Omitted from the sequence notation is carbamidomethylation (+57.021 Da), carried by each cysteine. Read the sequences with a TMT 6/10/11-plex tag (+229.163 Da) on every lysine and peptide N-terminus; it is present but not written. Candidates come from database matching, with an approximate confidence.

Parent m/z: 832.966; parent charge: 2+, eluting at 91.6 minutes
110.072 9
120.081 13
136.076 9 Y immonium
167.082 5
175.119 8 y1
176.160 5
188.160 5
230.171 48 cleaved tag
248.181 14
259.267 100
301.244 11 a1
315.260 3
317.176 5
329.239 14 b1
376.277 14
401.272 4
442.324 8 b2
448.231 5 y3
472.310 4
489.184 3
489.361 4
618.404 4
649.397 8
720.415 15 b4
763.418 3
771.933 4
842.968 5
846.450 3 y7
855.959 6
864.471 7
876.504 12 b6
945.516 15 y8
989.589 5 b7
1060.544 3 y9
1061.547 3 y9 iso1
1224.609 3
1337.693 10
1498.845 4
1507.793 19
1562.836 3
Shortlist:
1. VLYDVGLVESWR [confident, 99%]
PTMs: only the fixed ones; Molecular formula: C75[13C]4H122N17[15N]O21; Share of listed intensity explained: 37%; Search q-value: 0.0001; From protein: Sporulation-killing factor biosynthesis protein SkfC (skfC, O31425); Protein positions: 85-96; Organism: Bacillus subtilis; Measured neutral mass: 1663.917 Da; Residues whose order the peaks leave open: V8-E9, S10-W11

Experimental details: Organism(s): Bacillus subtilis PY79. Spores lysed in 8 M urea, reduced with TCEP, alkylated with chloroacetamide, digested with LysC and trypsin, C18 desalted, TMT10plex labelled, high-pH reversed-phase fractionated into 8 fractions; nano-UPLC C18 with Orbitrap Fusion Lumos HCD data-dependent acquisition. Recorded for this sample: strain: PY79; material: mature spores; extract: high pH reversed-phase peptide fraction; fraction: 5. Enzymatic digestion was performed using trypsin.